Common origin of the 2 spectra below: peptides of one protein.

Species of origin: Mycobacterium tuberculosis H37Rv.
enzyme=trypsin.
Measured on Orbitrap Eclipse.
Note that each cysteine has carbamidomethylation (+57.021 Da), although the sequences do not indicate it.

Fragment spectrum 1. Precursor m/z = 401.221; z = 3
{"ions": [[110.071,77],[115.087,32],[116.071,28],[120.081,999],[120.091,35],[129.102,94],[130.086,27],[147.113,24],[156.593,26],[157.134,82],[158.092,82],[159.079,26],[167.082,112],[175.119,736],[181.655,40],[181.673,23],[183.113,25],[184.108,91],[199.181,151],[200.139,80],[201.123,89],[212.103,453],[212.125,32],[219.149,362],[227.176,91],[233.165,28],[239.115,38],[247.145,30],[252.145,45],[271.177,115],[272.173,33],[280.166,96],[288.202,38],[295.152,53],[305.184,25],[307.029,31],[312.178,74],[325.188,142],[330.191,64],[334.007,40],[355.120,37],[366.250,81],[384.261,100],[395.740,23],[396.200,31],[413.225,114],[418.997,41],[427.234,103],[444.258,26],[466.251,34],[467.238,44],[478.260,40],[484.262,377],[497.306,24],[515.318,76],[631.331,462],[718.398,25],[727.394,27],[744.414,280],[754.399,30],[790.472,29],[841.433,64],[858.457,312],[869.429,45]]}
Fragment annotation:
y1 +R: 175.119
y2 +H: 312.178
y2^2: 156.593
y3 +T: 413.225
y4 +A: 484.262
y5 +F: 631.331
y6 +L: 744.414
y7 +N: 858.457
y8^2 +P: 478.260
b2 +VF: 247.145
b6: 718.398
y1-NH3: 158.092
y2-NH3: 295.152
y3-NH3: 396.200
y4-H2O: 466.251
y4-NH3: 467.238
y6-NH3: 727.394
y7-NH3: 841.433
a2: 219.149
PN-CO internal: 184.108
PN internal: 212.103
TH internal: 239.115
PNL internal: 325.188
immonium H: 110.071
immonium F: 120.081
Likeliest peptide: VFPNLFATHR
Probability: 99%
Could also be: n/a

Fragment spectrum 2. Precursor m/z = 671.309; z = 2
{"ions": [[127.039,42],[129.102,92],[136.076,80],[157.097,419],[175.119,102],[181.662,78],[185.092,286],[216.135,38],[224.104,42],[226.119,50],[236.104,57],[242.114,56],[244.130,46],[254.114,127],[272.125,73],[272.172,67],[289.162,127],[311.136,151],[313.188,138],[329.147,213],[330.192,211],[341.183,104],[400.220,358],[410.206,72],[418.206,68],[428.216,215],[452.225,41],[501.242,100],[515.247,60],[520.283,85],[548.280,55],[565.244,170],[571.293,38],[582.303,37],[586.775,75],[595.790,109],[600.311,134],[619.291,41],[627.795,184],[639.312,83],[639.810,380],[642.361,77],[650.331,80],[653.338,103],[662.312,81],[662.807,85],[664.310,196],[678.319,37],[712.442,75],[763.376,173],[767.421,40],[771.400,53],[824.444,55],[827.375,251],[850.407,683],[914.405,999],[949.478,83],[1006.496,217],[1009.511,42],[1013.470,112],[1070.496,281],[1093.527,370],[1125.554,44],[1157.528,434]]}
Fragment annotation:
y1 +R: 175.119
y2 +N: 289.162
y3 +E: 418.206
y4 +M[+15.9949]: 565.244
y5 +V: 664.310
y6 +Y: 827.375
y7 +S: 914.405
y8 +V: 1013.470
y9 +G: 1070.496
y10 +S: 1157.528
y11^2 +P: 627.795
b2 +SP: 185.092
b3 +S: 272.125
b4 +G: 329.147
b5 +V: 428.216
b6 +S: 515.247
y4-CH4SO: 501.242
y5-CH4SO: 600.311
y6-CH4SO: 763.376
y7-CH4SO: 850.407
y8-CH4SO: 949.478
y9-CH4SO: 1006.496
y10-CH4SO: 1093.527
b3-H2O: 254.114
b4-H2O: 311.136
b5-H2O: 410.206
a2: 157.097
a3: 244.130
a5: 400.220
precursor-CH4SO^2: 639.312
precursor-H2O^2: 662.312
PSG-H2O internal: 224.104
PSG internal: 242.114
PSGV internal: 341.183
immonium Y: 136.076
Likeliest peptide: SPSGVSYVM[+15.9949]ENR
Probability: 99%
Could also be: n/a

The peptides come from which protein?
Uncharacterized protein Rv2411c (Rv2411c, P9WLA9).

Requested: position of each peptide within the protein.
SPSGVSYVMENR (191-202), VFPNLFATHR (208-217).

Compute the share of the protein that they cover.
4% of the protein: 22 of 551 residues.